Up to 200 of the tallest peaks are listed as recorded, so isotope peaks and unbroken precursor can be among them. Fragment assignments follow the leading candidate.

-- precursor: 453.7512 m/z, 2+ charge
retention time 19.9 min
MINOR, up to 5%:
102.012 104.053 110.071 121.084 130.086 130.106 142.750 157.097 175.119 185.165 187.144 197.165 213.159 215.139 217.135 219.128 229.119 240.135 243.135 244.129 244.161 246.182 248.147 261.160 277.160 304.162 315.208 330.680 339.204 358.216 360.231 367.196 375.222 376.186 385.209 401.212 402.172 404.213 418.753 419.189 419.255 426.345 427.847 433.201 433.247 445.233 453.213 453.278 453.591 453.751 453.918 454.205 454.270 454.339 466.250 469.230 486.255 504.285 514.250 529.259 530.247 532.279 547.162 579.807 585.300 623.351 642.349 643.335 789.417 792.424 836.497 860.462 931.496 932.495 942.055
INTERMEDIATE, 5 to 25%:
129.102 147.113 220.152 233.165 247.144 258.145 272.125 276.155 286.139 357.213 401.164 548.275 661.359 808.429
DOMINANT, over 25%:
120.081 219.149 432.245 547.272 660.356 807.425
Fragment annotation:
m/z 147.113: y1 +K
m/z 276.155: y2 +E
m/z 375.222: y3 +V
m/z 432.245: y4 +G
m/z 547.272: y5 +D
m/z 660.356: y6 +I
m/z 330.680: y6(2+)
m/z 807.425: y7 +F
m/z 404.213: y7(2+)
m/z 247.144: b2 +VF
m/z 360.231: b3 +I
m/z 532.279: b5 +DG
m/z 129.102: y1-18
m/z 130.086: y1-17
m/z 258.145: y2-18
m/z 357.213: y3-18
m/z 529.259: y5-18
m/z 530.247: y5-17
m/z 642.349: y6-18
m/z 643.335: y6-17
m/z 789.417: y7-18
m/z 219.149: a2
m/z 504.285: a5
m/z 445.233: parent-17(2+)
m/z 453.751: parent(2+)
m/z 157.097: internal-GV
m/z 229.119: internal-ID
m/z 233.165: internal-FI-28
m/z 261.160: internal-FI
m/z 272.125: internal-DGV
m/z 286.139: internal-IDG
m/z 376.186: internal-FID
m/z 385.209: internal-IDGV
m/z 401.164: internal-DGVE
m/z 120.081: immonium F
m/z 121.084: immonium F+i
m/z 130.106: y1-18+i
m/z 220.152: a2+i
m/z 248.147: b2+i
m/z 277.160: y2+i
m/z 358.216: y3-18+i
m/z 433.247: y4+i
m/z 548.275: y5+i
m/z 661.359: y6+i
m/z 808.429: y7+i
Sequence: VFIDGVEK [0.99]
Modifications: none
Precursor mass error: +2.2 ppm
Intensity explained: 89%
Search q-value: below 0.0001
Protein: N-acetylglucosamine-6-phosphate deacetylase (Amuc_0948, B2UQP5)
Species: Akkermansia muciniphila
Measured neutral mass: 905.488 Da
Order taken from the database: none

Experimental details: Sample species: Akkermansia muciniphila ATCC BAA-835. The sample: strain: MucT (ATCC BAA-835); material: cells; medium: basal medium; treatment: vehicle control; time: 12 h. Protein digestion was performed with trypsin. The measurements used Orbitrap Exploris 480 as the mass spectrometer and HCD for fragmentation.